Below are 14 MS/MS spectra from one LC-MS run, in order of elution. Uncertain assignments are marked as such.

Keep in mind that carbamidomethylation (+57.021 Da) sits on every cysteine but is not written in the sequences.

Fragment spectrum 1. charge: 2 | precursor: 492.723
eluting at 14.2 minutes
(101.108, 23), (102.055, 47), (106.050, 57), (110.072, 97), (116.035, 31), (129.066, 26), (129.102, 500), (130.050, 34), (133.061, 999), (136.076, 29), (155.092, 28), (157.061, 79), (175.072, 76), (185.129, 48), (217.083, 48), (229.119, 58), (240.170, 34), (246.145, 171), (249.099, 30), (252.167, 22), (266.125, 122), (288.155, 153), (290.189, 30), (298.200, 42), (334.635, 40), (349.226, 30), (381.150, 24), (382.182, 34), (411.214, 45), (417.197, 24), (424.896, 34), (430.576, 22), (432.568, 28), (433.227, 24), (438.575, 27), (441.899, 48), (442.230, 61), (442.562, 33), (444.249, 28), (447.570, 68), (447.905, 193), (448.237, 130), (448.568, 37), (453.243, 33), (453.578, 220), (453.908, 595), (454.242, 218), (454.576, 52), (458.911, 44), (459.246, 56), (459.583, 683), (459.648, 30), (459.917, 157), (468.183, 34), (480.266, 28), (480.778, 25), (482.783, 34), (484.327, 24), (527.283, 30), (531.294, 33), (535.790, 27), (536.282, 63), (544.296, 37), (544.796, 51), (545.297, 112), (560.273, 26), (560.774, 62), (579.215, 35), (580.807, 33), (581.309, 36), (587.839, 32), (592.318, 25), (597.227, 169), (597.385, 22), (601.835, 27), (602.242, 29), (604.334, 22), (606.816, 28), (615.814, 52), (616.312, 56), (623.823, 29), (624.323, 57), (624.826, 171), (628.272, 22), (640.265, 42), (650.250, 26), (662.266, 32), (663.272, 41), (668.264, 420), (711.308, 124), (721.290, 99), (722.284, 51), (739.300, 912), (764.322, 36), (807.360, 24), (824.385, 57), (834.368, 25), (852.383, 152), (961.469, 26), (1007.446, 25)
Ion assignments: 133.061 (y1), 246.145 (y2), 266.125 (b2), 381.150 (b3), 468.183 (b4), 597.227 (b5), 668.264 (b6), 334.635 (b6^2), 739.300 (b7), 852.383 (b8), 116.035 (y1-NH3), 229.119 (y2-NH3), 249.099 (b2-NH3), 579.215 (b5-H2O), 650.250 (b6-H2O), 721.290 (b7-H2O), 834.368 (b8-H2O), 640.265 (a6), 711.308 (a7), 824.385 (a8), 102.055 (Imm-E), 110.072 (Imm-H)
Interpretation: HQDSEAAIN
How sure: firm, 99%

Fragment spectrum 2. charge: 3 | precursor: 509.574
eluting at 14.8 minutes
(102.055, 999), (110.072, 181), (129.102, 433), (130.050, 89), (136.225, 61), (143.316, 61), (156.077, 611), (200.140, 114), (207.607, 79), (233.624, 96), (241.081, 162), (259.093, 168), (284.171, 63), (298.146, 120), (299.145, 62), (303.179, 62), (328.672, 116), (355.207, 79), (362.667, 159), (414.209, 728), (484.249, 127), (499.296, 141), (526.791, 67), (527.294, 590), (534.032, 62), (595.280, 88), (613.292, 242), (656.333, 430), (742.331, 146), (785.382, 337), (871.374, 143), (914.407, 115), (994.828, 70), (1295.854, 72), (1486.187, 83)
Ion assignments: 156.077 (y1), 284.171 (y2), 355.207 (y3), 484.249 (y4), 613.292 (y5), 742.331 (y6), 871.374 (y7), 414.209 (b3), 207.607 (b3^2), 527.294 (b4), 656.333 (b5), 328.672 (b5^2), 785.382 (b6), 914.407 (b7), 233.624 (y4-H2O^2), 595.280 (y5-H2O), 298.146 (y5-H2O^2), 362.667 (y6-H2O^2), 499.296 (a4), 200.140 (int. AK), 241.081 (int. EE-H2O), 259.093 (int. EE), 102.055 (Imm-E), 110.072 (Imm-H)
Interpretation: REQLEEEEEAKH
How sure: firm, 99%

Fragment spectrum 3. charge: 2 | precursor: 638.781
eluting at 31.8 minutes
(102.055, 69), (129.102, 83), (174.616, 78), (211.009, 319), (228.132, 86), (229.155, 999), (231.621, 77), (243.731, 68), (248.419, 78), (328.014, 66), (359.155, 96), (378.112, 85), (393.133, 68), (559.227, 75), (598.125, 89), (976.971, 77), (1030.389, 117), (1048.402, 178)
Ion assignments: 229.155 (y2), 559.227 (b5), 359.155 (b7^2), 1048.402 (b10), 1030.389 (b10-H2O), 102.055 (Imm-E)
Interpretation: KEEGDASEDSPL
How sure: good, 90%

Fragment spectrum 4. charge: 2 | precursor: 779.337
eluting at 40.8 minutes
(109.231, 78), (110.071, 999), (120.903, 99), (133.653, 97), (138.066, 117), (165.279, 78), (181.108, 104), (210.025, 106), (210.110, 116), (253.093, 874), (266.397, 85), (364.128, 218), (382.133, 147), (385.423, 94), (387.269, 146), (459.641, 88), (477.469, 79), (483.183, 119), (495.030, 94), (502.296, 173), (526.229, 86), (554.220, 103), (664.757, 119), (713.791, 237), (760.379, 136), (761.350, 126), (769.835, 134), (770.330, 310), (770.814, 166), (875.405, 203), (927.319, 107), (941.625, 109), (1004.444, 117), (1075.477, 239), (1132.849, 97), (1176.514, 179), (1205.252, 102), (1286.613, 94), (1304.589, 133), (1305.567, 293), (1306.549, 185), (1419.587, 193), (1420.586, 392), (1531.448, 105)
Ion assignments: 387.269 (y3), 502.296 (y4), 760.379 (y6), 875.405 (y7), 1004.444 (y8), 1075.477 (y9), 1176.514 (y10), 1305.567 (y11), 1420.586 (y12), 253.093 (b2), 382.133 (b3), 483.183 (b4), 554.220 (b5), 927.319 (b8), 713.791 (b12^2), 364.128 (b3-H2O), 770.330 (parent-H2O^2), 770.814 (parent-NH3^2), 110.071 (Imm-H)
Interpretation: HDETAQ[Deamidated]DEEDRVL
How sure: firm, 99%

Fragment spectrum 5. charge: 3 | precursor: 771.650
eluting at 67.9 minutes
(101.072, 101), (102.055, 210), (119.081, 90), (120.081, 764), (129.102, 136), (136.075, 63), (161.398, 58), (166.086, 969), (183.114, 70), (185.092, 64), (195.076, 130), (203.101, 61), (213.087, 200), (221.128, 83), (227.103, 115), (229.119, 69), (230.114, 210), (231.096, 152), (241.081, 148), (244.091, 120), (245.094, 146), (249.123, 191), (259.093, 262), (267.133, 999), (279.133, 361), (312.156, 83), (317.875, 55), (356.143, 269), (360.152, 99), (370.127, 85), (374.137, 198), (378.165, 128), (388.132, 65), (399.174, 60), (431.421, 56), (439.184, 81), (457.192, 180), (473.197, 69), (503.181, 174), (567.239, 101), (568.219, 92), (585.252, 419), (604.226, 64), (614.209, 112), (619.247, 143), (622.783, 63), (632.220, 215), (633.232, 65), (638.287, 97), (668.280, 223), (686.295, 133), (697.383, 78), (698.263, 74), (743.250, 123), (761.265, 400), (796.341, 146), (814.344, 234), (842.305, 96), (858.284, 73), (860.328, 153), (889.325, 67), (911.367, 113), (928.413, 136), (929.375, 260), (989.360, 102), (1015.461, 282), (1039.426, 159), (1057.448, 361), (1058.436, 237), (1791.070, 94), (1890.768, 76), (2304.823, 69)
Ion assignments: 166.086 (y1), 267.133 (y2), 227.103 (b2), 356.143 (b3), 457.192 (b4), 585.252 (b5), 686.295 (b6), 814.344 (b7), 929.375 (b8), 1057.448 (b9), 249.123 (y2-H2O), 378.165 (y3-H2O), 439.184 (b4-H2O), 567.239 (b5-H2O), 568.219 (b5-NH3), 668.280 (b6-H2O), 796.341 (b7-H2O), 911.367 (b8-H2O), 1039.426 (b9-H2O), 203.101 (int. ET-CO), 213.087 (int. ET-H2O), 229.119 (int. EV), 230.114 (int. TQ), 231.096 (int. ET), 241.081 (int. EE-H2O), 244.091 (int. QD), 245.094 (int. PM[Oxidation]), 259.093 (int. EE), 374.137 (int. PM[Oxidation]E), 388.132 (int. EEE), 473.197 (int. QTQD), 503.181 (int. PM[Oxidation]EE), 632.220 (int. PM[Oxidation]EEE), 761.265 (int. PM[Oxidation]EEEE), 101.072 (Imm-Q), 102.055 (Imm-E), 120.081 (Imm-F)
Interpretation: PEETQTQDQPM[Oxidation]EEEEVETF as its M+1 isotope
How sure: firm, 98%

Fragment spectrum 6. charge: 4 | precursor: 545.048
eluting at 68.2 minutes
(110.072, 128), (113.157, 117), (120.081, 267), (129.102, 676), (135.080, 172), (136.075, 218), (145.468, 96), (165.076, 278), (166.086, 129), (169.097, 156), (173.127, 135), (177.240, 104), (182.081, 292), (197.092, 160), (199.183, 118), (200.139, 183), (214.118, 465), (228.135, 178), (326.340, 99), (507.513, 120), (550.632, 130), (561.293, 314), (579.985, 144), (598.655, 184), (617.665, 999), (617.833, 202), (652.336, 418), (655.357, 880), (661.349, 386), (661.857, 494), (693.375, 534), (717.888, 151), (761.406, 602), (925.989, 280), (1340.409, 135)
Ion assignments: 166.086 (y1), 561.293 (y12^2), 617.833 (y13^2), 661.349 (y14^2), 717.888 (y15^2), 761.406 (y16^2), 550.632 (y17^3), 598.655 (y19^3), 925.989 (y20^2), 617.665 (y20^3), 655.357 (y21^3), 693.375 (y22^3), 214.118 (b2), 652.336 (y14-H2O^2), 197.092 (b2-NH3), 200.139 (int. NL-CO), 228.135 (int. NL), 120.081 (Imm-F)
Interpretation: VNLGGSKSISISVAR[Methyl]GGGRGSGF
How sure: tentative, 40%
Not ruled out: VNLGGSKSISISVARGGGR[Methyl]GSGF (tentative, 40%)
The doubt is over which residue is modified.

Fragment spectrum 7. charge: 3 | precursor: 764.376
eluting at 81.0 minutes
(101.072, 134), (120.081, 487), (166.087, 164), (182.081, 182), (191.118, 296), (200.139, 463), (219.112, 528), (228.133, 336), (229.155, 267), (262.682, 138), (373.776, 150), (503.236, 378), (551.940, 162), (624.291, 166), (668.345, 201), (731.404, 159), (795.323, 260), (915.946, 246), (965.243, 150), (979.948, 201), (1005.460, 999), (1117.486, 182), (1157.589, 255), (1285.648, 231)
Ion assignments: 166.087 (y1), 795.323 (y7), 1005.460 (y9), 503.236 (y9^2), 219.112 (b2), 1157.589 (b11), 1285.648 (b12), 191.118 (a2), 101.072 (Imm-Q), 120.081 (Imm-F)
Interpretation: AFLEAARQQAAQPLGERDGDF as its M+1 isotope
How sure: good, 85%

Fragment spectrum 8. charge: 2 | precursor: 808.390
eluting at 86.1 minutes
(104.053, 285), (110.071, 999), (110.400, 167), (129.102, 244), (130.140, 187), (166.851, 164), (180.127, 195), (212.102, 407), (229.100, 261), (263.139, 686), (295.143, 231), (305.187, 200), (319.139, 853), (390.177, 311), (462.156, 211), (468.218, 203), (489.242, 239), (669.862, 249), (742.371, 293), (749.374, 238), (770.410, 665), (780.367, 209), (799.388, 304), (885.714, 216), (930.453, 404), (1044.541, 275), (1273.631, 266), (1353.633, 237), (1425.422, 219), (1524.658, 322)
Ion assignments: 319.139 (y2), 390.177 (y3), 489.242 (y4), 770.410 (y7), 930.453 (y8), 742.371 (y13^2), 229.100 (b2), 799.388 (parent-NH3^2), 212.102 (int. PN), 104.053 (Imm-M), 110.071 (Imm-H)
Interpretation: MPNTQLCPALVAHY as its M+1 isotope
How sure: firm, 98%

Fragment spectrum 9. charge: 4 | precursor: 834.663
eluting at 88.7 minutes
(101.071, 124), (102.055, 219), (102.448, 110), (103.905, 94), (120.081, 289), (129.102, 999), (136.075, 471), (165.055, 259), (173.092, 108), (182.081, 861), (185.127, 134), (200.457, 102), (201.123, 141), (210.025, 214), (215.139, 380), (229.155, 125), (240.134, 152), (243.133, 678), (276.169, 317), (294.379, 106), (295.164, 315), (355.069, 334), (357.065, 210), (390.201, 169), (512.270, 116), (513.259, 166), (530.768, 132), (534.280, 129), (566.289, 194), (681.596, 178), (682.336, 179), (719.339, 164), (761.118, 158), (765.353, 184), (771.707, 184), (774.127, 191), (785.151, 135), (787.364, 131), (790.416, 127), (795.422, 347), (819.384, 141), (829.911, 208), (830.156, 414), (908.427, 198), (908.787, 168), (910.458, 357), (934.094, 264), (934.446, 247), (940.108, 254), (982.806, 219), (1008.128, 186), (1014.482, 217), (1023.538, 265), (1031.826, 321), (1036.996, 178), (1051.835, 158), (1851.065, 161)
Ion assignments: 182.081 (y1), 295.164 (y2), 795.422 (y7), 910.458 (y8), 1023.538 (y9), 512.270 (y9^2), 1036.996 (y18^2), 243.133 (b2), 390.201 (b3), 934.446 (b8), 682.336 (b12^2), 1051.835 (b28^3), 215.139 (a2), 829.911 (parent-H2O^4), 830.156 (parent-NH3^4), 201.123 (int. SI), 276.169 (int. FK), 101.071 (Imm-Q), 102.055 (Imm-E), 120.081 (Imm-F), 136.075 (Imm-Y)
Interpretation: IEFKTEADAEKTFEEKQGTEIDGRSISLY as its M+1 isotope
How sure: good, 90%

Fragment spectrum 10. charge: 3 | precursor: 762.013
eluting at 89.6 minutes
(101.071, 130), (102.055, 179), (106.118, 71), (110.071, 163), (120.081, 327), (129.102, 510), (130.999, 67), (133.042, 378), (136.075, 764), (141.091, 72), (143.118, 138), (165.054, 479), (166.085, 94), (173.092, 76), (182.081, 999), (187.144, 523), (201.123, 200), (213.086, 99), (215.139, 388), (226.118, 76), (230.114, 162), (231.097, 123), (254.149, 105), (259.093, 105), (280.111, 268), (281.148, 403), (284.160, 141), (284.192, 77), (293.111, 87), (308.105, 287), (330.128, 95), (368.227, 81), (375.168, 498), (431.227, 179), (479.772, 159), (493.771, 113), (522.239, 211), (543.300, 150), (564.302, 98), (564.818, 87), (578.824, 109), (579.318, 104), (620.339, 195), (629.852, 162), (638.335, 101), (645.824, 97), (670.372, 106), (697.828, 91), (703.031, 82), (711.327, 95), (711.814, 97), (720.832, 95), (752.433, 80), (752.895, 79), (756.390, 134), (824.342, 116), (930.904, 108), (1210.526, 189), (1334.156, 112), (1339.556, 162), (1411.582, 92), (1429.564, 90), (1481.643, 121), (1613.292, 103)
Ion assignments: 182.081 (y1), 281.148 (y2), 215.139 (b2), 375.168 (b3), 522.239 (b4), 930.904 (b15^2), 711.327 (b12-H2O^2), 711.814 (b12-NH3^2), 187.144 (a2), 330.128 (int. EEA), 101.071 (Imm-Q), 102.055 (Imm-E), 120.081 (Imm-F), 133.042 (Imm-C(cam)), 136.075 (Imm-Y)
Interpretation: TICFPEYKGQNTYEEAAVY as its M+1 isotope
How sure: good, 90%

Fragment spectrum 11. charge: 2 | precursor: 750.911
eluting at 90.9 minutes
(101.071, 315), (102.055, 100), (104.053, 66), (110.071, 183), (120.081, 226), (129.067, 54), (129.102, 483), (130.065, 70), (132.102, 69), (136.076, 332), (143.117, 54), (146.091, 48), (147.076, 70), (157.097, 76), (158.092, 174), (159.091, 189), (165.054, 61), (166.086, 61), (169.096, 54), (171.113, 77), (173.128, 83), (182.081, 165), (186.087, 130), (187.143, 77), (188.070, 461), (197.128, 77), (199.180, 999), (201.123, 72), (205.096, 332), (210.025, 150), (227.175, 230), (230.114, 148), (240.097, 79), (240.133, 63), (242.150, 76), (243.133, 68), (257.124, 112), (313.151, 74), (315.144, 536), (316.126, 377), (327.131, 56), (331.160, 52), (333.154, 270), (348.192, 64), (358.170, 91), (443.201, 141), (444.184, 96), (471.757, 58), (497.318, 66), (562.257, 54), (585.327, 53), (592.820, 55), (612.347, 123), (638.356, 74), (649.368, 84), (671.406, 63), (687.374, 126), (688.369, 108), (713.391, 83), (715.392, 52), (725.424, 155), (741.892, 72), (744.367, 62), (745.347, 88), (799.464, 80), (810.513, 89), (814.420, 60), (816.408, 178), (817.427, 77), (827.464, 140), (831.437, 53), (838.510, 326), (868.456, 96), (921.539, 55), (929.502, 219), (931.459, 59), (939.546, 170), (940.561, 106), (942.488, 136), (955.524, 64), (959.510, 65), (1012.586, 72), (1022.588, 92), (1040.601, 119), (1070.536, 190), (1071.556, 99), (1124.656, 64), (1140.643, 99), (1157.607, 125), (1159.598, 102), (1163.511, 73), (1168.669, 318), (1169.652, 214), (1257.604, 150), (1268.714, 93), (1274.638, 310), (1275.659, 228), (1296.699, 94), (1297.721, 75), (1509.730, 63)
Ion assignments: 205.096 (y1), 333.154 (y2), 562.257 (y4), 1159.598 (y9), 1274.638 (y10), 227.175 (b2), 612.347 (b5), 725.424 (b6), 838.510 (b7), 939.546 (b8), 1040.601 (b9), 1168.669 (b10), 1296.699 (b11), 315.144 (y2-H2O), 316.126 (y2-NH3), 443.201 (y3-H2O), 444.184 (y3-NH3), 1257.604 (y10-NH3), 921.539 (b8-H2O), 1022.588 (b9-H2O), 199.180 (a2), 810.513 (a7), 741.892 (parent-H2O^2), 313.151 (int. TTQ-H2O), 331.160 (int. TTQ), 358.170 (int. TQQ), 497.318 (int. NRLI), 101.071 (Imm-Q), 159.091 (Imm-W)
Interpretation: LIN[Deamidated]NRLITTQQW
How sure: fair, 65%
Not ruled out: LINN[Deamidated]RLITTQQW (speculative, 35%)
The doubt is over which residue is modified.

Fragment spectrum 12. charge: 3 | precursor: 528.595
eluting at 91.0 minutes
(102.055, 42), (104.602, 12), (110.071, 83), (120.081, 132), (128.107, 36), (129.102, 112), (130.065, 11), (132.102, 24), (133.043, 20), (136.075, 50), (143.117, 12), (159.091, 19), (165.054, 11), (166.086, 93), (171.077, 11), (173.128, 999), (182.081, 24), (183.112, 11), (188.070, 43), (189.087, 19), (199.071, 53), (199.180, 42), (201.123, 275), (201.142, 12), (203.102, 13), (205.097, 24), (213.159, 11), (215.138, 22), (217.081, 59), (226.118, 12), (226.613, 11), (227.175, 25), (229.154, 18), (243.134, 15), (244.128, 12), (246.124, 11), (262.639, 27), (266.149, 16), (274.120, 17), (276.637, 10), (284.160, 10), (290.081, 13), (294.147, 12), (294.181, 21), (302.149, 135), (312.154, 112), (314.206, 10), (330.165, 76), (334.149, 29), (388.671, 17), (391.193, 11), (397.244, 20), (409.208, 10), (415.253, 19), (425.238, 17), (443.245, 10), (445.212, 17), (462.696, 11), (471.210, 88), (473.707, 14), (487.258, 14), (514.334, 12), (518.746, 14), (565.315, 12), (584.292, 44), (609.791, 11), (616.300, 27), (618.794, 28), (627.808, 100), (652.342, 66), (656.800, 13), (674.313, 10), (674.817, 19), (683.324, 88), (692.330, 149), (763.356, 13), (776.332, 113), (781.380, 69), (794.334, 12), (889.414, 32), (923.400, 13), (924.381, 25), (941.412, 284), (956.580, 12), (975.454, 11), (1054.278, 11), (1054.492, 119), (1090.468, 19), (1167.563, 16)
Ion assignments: 166.086 (y1), 294.181 (y2), 409.208 (y3), 652.342 (y5), 781.380 (y6), 391.193 (y6^2), 941.412 (y7), 471.210 (y7^2), 1054.492 (y8), 584.292 (y9^2), 627.808 (y10^2), 692.330 (y11^2), 201.123 (b2), 330.165 (b3), 923.400 (y7-H2O), 924.381 (y7-NH3), 462.696 (y7-NH3^2), 518.746 (y8-H2O^2), 683.324 (y11-H2O^2), 183.112 (b2-H2O), 312.154 (b3-H2O), 173.128 (a2), 189.087 (int. ES-CO), 199.071 (int. ES-H2O), 199.180 (int. LI-CO), 215.138 (int. LE-CO), 217.081 (int. ES), 227.175 (int. LI), 243.134 (int. LE), 244.128 (int. DK), 246.124 (int. IC-CO), 274.120 (int. IC), 290.081 (int. CE), 314.206 (int. SLI), 443.245 (int. LESL), 487.258 (int. SRDK), 102.055 (Imm-E), 120.081 (Imm-F), 133.043 (Imm-C(cam))
Interpretation: SLESLICESRDKF
How sure: firm, 99%

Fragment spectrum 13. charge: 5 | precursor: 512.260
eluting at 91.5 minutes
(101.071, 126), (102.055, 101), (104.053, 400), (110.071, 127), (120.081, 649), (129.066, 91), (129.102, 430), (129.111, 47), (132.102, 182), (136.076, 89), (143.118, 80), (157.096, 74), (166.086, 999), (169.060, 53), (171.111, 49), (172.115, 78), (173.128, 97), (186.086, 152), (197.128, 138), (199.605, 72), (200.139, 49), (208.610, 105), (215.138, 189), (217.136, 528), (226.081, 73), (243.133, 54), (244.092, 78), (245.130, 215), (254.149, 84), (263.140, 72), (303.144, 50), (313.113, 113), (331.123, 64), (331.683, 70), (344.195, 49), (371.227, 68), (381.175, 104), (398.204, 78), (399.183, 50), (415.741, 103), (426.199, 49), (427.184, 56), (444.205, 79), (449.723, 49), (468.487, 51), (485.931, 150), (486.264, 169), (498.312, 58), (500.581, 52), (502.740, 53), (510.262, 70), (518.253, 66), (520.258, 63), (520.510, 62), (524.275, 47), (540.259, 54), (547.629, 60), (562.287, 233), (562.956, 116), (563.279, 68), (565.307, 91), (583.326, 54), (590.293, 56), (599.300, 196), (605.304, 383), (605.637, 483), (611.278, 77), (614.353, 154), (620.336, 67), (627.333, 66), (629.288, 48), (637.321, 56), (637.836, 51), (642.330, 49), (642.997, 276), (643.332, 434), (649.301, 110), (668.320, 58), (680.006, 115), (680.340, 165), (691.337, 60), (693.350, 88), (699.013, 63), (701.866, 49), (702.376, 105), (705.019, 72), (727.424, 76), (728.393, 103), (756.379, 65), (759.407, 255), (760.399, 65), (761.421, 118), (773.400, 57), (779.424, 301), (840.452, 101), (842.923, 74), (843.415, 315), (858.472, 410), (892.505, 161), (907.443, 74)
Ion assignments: 132.102 (y1), 627.333 (y5), 756.379 (y6), 843.415 (y7), 486.264 (y8^2), 728.393 (y12^2), 485.931 (y12^3), 524.275 (y13^3), 842.923 (y14^2), 562.287 (y14^3), 907.443 (y15^2), 605.304 (y15^3), 642.997 (y16^3), 244.092 (b2), 331.123 (b3), 444.205 (b4), 629.288 (b6), 226.081 (b2-H2O), 313.113 (b3-H2O), 426.199 (b4-H2O), 427.184 (b4-NH3), 611.278 (b6-H2O), 101.071 (a1), 102.055 (Imm-E), 104.053 (Imm-M), 110.071 (Imm-H), 605.637 (y15^3 iso1), 643.332 (y16^3 iso1)
Interpretation: QDSIGQLENDLRNTKSEMARHL as its M+2 isotope
How sure: firm, 99%

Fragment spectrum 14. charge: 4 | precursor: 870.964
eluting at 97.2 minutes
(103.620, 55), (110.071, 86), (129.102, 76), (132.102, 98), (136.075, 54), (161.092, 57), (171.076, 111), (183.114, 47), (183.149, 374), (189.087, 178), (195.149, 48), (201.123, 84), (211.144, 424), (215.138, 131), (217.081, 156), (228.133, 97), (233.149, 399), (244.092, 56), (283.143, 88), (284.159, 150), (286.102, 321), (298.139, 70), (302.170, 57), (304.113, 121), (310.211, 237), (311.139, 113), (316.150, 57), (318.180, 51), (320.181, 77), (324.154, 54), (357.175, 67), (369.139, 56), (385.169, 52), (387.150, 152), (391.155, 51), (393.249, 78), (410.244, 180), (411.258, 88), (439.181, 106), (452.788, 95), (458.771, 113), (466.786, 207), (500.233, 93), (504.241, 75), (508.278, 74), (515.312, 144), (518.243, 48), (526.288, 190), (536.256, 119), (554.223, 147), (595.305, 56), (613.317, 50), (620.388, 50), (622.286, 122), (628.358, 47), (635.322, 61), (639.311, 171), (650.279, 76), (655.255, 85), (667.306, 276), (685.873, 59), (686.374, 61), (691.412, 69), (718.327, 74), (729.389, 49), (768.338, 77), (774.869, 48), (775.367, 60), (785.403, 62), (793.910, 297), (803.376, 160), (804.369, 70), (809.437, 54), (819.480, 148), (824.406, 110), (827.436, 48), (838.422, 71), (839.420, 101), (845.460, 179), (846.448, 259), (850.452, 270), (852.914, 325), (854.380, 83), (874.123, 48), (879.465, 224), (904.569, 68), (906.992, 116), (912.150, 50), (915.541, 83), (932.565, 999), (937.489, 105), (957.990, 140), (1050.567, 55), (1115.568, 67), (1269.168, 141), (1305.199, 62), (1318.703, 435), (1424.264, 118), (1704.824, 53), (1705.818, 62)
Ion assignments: 132.102 (y1), 233.149 (y2), 320.181 (y3), 536.256 (y5), 635.322 (y6), 845.460 (y8), 620.388 (b5), 819.480 (b7), 410.244 (b7^2), 932.565 (b8), 466.786 (b8^2), 515.312 (b9^2), 628.358 (b11^2), 685.873 (b12^2), 729.389 (b13^2), 793.910 (b14^2), 850.452 (b15^2), 906.992 (b16^2), 1115.568 (b20^2), 827.436 (b22^3), 1269.168 (b23^2), 846.448 (b23^3), 1318.703 (b24^2), 879.465 (b24^3), 215.138 (y2-H2O), 302.170 (y3-H2O), 518.243 (y5-H2O), 915.541 (b8-NH3), 785.403 (b14-NH3^2), 904.569 (a8), 161.092 (int. ST-CO), 171.076 (int. ST-H2O), 183.114 (int. VT-H2O), 183.149 (int. IP-CO), 189.087 (int. ST), 201.123 (int. VT), 211.144 (int. IP), 217.081 (int. SE), 286.102 (int. TDS-H2O), 298.139 (int. VTD-H2O), 304.113 (int. TDS), 310.211 (int. VPI), 316.150 (int. VTD), 324.154 (int. PPE), 411.258 (int. PIVT), 439.181 (int. PPED), 526.288 (int. PIVTD), 613.317 (int. PIVTDS), 655.255 (int. PPEDSE), 110.071 (Imm-H), 686.374 (b12^2 iso1)
Interpretation: KLIQHAQIPPEDSEIITNMAHLGVPIVTDSTL
How sure: firm, 99%

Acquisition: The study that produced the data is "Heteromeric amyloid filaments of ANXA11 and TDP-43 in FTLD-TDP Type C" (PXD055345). Taxonomy: Homo sapiens. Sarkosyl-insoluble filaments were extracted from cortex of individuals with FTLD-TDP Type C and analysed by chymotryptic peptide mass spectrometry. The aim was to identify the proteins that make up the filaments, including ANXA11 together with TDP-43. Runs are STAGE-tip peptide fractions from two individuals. Recorded for this sample: material: prefrontal cortex, sarkosyl-insoluble filament extract; clinical group: FTLD-TDP type C; extract: sarkosyl-insoluble, chymotrypsin digest; fraction: 5. Enzyme: chymotrypsin. Instrument: Q Exactive Plus; fragmentation: HCD.